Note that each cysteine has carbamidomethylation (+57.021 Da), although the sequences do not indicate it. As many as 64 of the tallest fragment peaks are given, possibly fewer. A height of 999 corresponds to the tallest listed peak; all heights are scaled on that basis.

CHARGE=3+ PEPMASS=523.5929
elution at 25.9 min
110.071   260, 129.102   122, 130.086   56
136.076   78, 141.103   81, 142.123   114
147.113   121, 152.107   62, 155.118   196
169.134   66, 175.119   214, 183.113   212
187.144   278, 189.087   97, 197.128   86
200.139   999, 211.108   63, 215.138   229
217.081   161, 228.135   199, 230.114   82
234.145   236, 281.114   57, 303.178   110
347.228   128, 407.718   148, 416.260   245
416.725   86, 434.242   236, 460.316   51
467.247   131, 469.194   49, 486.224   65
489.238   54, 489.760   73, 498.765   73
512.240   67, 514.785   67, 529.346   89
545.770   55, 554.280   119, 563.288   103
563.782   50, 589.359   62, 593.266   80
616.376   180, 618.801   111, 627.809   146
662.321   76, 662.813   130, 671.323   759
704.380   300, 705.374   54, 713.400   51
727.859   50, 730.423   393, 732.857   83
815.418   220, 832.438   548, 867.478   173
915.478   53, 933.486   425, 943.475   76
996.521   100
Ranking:
  NLSEEEHNSIIQR	0.99
Mods: none | Chemical formula: C64H105N21O25 | Calculated monoisotopic mass: 1567.7590 Da | Share of listed intensity explained: 51% | Cleavages seen: 12 of 12 | Order not fixed by the main ion series: none
Annotated peaks:
  110.071 imm. H
  175.119 y1
  189.087 internal SE-CO
  200.139 a2
  211.108 b2-NH3
  217.081 internal SE
  228.135 b2
  303.178 y2
  416.260 y3
  434.242 y7++
  489.760 y8-H2O++
  498.765 y8++
  529.346 y4
  554.280 y9-H2O++
  563.288 y9++
  616.376 y5
  618.801 y10-H2O++
  627.809 y10++
  662.321 y11-H2O++
  662.813 y11-NH3++
  671.323 y11++
  713.400 y6-NH3
  727.859 y12++
  730.423 y6
  867.478 y7
  996.521 y8
Apparently also in the isolation window: LTQDEIISK, 2+, precursor 523.79. Ions: y1 147.113, b2 215.138, y2 234.145, y3 347.228, y4 460.316, y5 589.359, y6 704.380, y7 832.438, y8 933.486

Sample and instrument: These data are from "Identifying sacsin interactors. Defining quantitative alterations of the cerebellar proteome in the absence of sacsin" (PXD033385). The study's record names Homo sapiens and Mus musculus. The sample: strain: C57BL/6; material: cerebellum; genotype: wild type; extract: whole tissue lysate (8 M urea); method: Orbitrap Exploris 480. The sample was digested using trypsin. Precursor fragmentation: HCD.